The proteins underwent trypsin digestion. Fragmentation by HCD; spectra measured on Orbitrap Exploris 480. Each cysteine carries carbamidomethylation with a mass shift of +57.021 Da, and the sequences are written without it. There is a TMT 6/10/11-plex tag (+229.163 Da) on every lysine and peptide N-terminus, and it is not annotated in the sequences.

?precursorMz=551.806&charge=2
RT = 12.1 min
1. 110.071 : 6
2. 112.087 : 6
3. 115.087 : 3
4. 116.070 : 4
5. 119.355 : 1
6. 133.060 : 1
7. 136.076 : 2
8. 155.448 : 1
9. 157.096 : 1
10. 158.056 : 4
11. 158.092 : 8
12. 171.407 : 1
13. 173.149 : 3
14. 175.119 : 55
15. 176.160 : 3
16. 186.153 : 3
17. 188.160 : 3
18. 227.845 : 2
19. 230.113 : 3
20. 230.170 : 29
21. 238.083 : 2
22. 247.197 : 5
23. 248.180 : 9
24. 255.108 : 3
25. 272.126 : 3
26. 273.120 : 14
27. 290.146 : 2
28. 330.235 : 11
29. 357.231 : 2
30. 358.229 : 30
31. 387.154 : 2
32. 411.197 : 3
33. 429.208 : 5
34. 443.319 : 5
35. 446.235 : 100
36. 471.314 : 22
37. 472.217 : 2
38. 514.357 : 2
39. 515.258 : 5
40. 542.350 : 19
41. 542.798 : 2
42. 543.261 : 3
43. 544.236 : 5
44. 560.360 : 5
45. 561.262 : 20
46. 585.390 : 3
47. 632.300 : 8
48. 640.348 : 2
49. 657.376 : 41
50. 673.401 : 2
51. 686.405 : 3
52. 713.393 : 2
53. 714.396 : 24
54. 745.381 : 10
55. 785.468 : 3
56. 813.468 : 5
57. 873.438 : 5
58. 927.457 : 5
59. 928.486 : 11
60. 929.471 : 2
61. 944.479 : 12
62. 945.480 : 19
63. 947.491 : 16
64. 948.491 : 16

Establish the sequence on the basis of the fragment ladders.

For precursor m/z 551.806 and charge 2+: neutral mass 1101.597 Da.

y ladder (C-terminus first), start = water + proton (19.018):
y1 175.119: +156.101 = R
y2 290.146: +115.027 = D
y ion 446.235: +156.089 = a gap that could be R, or G + V
y ion 561.262: +115.027 = tentatively D
y ion 632.300: +71.038 = A
y ion 745.381: +113.081 = L/I
Taking the last y ion from MH+ leaves 357.22 = Q with the terminal +229.16

b ions, from the N-terminus, starting at a proton (1.007):
b1 358.229: +357.222 = Q with the terminal +229.16
b2 471.314: +113.085 = L/I
b3 542.350: +71.036 = A
b4 657.376: +115.026 = tentatively D
b5 714.396: +57.020 = G
b6 813.468: +99.072 = V
b7 928.486: +115.018 = D
End of the b ladder to MH+ - H2O: 156.11 = R

From these steps alone: QLA{115.026}GVDR. I and L are not distinguished.

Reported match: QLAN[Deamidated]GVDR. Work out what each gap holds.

Gap 115.026 -> N[Deamidated] (115.027)
Whole peptide: calculated 1101.598 Da, measured 1101.597.

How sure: 99%
Labelled peaks: 446.235 (y(4)) | 175.119 (y(1)) | 657.376 (b(4)) | 358.229 (b(1)) | 230.170 (tag ion) | 714.396 (b(5)) | 471.314 (b(2)) | 561.262 (y(5)) | 542.350 (b(3)) | 273.120 (y(2)-NH3) | 928.486 (b(7)) | 330.235 (a(1)) | 745.381 (y(7)) | 158.092 (y(1)-NH3) | 632.300 (y(6)) | 112.087 (R-NH3 immonium) | 544.236 (y(5)-NH3) | 813.468 (b(6)) | 429.208 (y(4)-NH3) | 443.319 (a(2)) | 785.468 (a(6)) | 686.405 (a(5)) | 272.126 (y(5)-H2O++) | 542.798 (precursor-H2O++) | 290.146 (y(2)) | 640.348 (b(4)-NH3) | 514.357 (a(3)) | 387.154 (int. N[Deamidated]GVD) | 157.096 (int. GV)